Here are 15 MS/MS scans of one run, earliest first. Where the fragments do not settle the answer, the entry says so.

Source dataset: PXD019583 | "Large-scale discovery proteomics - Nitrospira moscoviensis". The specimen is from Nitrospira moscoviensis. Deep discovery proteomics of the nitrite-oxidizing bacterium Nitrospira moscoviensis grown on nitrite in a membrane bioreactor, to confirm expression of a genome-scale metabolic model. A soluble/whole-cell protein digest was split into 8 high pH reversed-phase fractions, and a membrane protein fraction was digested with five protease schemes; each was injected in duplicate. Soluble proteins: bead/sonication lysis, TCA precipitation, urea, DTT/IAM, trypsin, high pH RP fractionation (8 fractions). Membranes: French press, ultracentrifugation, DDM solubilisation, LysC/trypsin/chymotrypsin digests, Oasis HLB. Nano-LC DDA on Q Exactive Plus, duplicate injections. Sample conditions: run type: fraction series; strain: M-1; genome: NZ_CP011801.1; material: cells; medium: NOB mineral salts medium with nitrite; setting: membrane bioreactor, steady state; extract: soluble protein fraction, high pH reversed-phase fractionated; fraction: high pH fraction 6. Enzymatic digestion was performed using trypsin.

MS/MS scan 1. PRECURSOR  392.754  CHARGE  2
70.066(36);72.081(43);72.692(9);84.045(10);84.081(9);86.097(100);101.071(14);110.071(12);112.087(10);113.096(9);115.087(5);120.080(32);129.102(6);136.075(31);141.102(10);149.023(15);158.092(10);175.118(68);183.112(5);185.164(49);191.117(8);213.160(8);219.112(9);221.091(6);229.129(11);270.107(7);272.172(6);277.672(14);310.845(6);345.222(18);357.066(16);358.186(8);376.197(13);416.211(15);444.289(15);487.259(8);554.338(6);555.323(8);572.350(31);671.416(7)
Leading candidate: LVQVGIR (prob. 90%)
Marked peaks: 72.081 is immonium V; 84.045 is immonium Q-NH3; 86.097 is immonium L/I; 101.071 is immonium Q; 112.087 is immonium R-NH3; 158.092 is y1-NH3; 175.118 is y1; 185.164 is a2; 213.160 is b2; 345.222 is y3; 444.289 is y4; 555.323 is y5-NH3; 572.350 is y5; 671.416 is y6

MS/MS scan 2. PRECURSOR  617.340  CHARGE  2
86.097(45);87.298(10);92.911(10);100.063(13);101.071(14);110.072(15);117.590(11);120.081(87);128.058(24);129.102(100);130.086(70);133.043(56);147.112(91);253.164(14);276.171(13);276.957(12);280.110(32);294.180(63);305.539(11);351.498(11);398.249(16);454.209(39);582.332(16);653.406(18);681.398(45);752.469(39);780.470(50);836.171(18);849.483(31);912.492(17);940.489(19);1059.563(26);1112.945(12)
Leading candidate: LRQPSVVC[+57.0215]FK (prob. 99%)
Marked peaks: 86.097 is immonium L/I; 101.071 is immonium Q; 120.081 is immonium F; 129.102 is y1-H2O; 130.086 is y1-NH3; 133.043 is immonium C(cam); 147.112 is y1; 253.164 is b2-NH3; 276.171 is y2-H2O; 294.180 is y2; 398.249 is b3; 454.209 is y3; 582.332 is b5; 653.406 is a6; 681.398 is b6; 752.469 is a7; 780.470 is b7; 940.489 is b8

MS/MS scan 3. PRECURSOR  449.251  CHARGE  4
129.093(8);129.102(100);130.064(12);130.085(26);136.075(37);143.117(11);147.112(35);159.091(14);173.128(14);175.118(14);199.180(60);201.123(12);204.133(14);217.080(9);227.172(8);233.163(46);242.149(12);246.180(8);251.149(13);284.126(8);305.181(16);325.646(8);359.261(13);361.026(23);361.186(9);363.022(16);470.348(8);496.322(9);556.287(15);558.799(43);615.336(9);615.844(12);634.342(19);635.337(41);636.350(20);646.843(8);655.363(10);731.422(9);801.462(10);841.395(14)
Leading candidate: no reliable match

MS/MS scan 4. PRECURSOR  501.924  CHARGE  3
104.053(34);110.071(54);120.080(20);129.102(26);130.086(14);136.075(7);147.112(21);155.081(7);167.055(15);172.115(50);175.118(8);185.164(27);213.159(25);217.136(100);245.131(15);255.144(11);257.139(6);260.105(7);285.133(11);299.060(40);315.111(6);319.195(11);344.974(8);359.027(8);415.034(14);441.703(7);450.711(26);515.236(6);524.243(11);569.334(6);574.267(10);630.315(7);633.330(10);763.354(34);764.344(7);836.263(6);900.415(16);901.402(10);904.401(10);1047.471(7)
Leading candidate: MIVLFHSNNETAK (prob. 99%)
Marked peaks: 104.053 is immonium M; 110.071 is immonium H; 120.080 is immonium F; 129.102 is y1-H2O; 130.086 is y1-NH3; 147.112 is y1; 185.164 is internal IV-CO; 213.159 is internal IV; 217.136 is a2; 245.131 is b2; 257.139 is internal FH-CO; 285.133 is internal FH; 319.195 is y3; 441.703 is y8-H2O++; 450.711 is y8++; 515.236 is y9-H2O++; 524.243 is y9++; 630.315 is y11++; 763.354 is y7; 900.415 is y8; 1047.471 is y9

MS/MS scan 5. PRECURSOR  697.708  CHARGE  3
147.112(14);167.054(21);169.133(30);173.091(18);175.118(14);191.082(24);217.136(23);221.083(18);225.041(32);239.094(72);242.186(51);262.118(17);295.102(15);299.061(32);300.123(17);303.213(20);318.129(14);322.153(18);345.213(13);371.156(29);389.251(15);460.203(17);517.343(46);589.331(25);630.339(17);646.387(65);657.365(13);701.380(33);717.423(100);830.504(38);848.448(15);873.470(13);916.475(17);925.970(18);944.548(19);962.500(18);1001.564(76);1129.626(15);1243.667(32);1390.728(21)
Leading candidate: LKTDTAAFNQGNLAETLRK (prob. 99%)
Marked peaks: 147.112 is y1; 173.091 is internal TA; 242.186 is b2; 262.118 is internal FN; 303.213 is y2; 318.129 is internal TDT; 517.343 is y4; 630.339 is b6; 646.387 is y5; 701.380 is b7; 717.423 is y6; 830.504 is y7; 848.448 is b8; 916.475 is y17-H2O++; 944.548 is y8; 962.500 is b9; 1001.564 is y9; 1129.626 is y10; 1243.667 is y11; 1390.728 is y12

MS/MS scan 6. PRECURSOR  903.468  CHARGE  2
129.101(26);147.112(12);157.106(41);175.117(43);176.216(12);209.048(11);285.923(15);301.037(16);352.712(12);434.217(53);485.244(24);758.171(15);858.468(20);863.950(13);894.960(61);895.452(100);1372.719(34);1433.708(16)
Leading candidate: RQAEVVVNTIFDC[+57.0215]VR (prob. 60%)
Marked peaks: 157.106 is y1-H2O; 175.117 is y1; 434.217 is y3; 485.244 is b4; 894.960 is parent-NH3++; 1372.719 is b12; 1433.708 is y12-NH3

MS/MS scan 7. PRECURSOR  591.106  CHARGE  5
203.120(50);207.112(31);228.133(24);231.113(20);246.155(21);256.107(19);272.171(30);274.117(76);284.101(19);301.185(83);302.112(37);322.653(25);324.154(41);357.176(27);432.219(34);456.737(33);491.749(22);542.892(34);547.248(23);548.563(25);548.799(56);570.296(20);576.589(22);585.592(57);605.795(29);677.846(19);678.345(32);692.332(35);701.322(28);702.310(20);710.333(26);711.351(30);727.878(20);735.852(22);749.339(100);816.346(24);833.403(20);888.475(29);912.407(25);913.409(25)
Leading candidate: GPAVAHELHLAPVEFNVTVHGETYHVK (prob. 60%)
Marked peaks: 456.737 is b9++; 548.799 is b11++; 833.403 is y7

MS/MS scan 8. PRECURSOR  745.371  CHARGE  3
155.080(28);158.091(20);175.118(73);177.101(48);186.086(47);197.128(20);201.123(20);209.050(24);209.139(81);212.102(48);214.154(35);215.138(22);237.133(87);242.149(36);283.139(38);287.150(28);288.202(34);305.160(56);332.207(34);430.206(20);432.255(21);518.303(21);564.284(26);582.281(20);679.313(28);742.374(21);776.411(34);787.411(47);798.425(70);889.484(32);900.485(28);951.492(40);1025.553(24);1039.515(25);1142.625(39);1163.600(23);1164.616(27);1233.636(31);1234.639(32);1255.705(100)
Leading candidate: GAGFPGEGTNLAHNLPLMANPR (prob. 90%)
Marked peaks: 158.091 is a3; 175.118 is y1; 186.086 is b3; 283.139 is internal ANP; 430.206 is b5; 798.425 is y7; 1025.553 is y9; 1233.636 is y11; 1234.639 is y11 isotope

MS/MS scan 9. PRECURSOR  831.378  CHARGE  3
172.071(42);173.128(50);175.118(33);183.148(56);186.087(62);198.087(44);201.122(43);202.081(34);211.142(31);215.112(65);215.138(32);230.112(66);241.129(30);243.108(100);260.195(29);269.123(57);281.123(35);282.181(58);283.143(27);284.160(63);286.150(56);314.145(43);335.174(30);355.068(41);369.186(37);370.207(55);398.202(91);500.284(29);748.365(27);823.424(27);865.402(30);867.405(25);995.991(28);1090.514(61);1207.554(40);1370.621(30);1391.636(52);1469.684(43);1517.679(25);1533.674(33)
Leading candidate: AGGGAMNSLTVYFDDKTNM[+15.9949]DQLK (prob. 90%)
Marked peaks: 172.071 is internal GGG; 186.087 is b3; 215.112 is a4; 243.108 is b4; 260.195 is y2; 286.150 is a5; 314.145 is b5; 865.402 is y7; 867.405 is y14++; 1090.514 is y9-H2O; 1370.621 is y11; 1469.684 is y12-CH4SO; 1533.674 is y12

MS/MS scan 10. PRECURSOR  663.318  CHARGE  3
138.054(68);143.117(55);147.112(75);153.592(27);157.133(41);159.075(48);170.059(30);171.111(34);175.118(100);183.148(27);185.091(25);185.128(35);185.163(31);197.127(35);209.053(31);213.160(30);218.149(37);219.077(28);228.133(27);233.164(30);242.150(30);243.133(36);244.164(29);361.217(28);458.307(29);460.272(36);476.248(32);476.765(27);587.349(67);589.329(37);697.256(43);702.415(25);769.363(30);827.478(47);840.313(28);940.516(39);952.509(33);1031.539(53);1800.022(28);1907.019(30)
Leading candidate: AM[+15.9949]SYNNFLDANSALELAK (prob. 90%)
Marked peaks: 147.112 is y1; 218.149 is y2; 219.077 is b2; 460.272 is y4; 697.256 is b6

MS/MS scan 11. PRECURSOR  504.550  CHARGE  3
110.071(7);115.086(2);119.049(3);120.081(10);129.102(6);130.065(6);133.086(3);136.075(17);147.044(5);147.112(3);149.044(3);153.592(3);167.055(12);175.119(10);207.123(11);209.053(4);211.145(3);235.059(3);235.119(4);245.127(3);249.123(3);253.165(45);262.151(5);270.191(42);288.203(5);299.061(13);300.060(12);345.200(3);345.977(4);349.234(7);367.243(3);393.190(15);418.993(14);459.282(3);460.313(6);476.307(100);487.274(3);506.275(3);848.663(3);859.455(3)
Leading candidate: none found

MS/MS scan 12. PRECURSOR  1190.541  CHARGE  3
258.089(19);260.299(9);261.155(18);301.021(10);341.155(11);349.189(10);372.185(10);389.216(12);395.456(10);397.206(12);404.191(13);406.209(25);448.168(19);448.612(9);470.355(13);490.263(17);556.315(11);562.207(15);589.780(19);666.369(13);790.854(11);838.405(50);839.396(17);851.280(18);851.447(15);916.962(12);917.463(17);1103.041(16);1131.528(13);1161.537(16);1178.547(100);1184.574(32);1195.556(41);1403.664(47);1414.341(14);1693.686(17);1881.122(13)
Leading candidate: unidentified

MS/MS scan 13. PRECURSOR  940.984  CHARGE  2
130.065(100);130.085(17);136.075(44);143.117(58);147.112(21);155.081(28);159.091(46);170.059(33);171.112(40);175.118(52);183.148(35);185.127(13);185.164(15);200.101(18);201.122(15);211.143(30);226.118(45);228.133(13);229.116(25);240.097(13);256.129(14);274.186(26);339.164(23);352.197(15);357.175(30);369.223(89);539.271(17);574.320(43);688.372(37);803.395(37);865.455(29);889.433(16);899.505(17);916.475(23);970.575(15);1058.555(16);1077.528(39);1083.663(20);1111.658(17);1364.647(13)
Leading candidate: no confident match

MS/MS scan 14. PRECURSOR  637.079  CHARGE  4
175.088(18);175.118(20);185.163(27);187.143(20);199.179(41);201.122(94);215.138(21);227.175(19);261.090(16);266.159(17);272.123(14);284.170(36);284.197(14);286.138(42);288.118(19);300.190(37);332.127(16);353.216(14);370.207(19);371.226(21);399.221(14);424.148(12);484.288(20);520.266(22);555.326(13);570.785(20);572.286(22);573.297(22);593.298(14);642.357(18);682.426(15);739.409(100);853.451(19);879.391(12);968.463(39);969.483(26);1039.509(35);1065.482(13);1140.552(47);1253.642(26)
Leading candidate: none found

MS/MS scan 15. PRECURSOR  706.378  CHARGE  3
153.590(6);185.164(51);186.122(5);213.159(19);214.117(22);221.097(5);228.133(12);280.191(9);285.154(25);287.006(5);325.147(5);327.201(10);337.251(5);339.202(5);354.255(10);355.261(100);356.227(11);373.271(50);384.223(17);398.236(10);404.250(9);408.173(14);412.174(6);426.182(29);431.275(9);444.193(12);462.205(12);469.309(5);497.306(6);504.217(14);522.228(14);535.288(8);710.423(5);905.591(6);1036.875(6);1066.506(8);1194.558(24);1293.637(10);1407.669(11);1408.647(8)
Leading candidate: unidentified
Seems to contain ions of: IVGGVAVINVGAATETEMKEK (3+, m/z 706.04): 213.159 is b2; 327.201 is b4; 404.250 is y3; 497.306 is b6; 535.288 is y4; 1066.506 is y9; 1293.637 is y12; 1407.669 is y13